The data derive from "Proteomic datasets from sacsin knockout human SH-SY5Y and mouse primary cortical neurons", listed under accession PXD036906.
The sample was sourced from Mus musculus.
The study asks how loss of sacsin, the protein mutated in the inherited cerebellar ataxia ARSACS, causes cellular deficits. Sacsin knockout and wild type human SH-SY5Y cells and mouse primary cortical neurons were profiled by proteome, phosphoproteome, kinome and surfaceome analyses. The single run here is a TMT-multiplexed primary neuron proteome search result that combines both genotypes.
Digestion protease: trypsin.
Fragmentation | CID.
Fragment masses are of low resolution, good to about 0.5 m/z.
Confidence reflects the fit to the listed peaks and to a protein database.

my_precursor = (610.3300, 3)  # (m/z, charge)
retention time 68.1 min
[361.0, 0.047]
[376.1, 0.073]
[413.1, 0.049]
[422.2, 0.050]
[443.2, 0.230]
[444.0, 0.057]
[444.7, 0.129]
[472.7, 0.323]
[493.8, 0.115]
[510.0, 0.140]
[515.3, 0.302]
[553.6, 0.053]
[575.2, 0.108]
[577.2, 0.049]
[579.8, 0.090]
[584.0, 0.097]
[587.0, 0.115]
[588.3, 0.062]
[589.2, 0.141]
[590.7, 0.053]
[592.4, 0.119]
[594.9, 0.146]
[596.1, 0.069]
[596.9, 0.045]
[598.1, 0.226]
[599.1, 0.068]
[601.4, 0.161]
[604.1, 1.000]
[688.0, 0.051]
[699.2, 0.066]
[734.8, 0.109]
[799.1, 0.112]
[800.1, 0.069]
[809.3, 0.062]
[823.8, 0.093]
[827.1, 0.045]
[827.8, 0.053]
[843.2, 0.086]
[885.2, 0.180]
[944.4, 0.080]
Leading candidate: [TMT6plex]-LGQDSLTPEQVAWR (about even, 60%)
Observed mass: 1827.968 Da
Peak assignments:
ion	m/z
y2	361.0
y7^2	443.2
b7^2	472.7
y8^2	493.8
precursor-H2O^3	604.1
b11^2	699.2
b12^2 or y13-H2O^2	734.8
b13^2	827.8
b6	843.2
y7	885.2
b7	944.4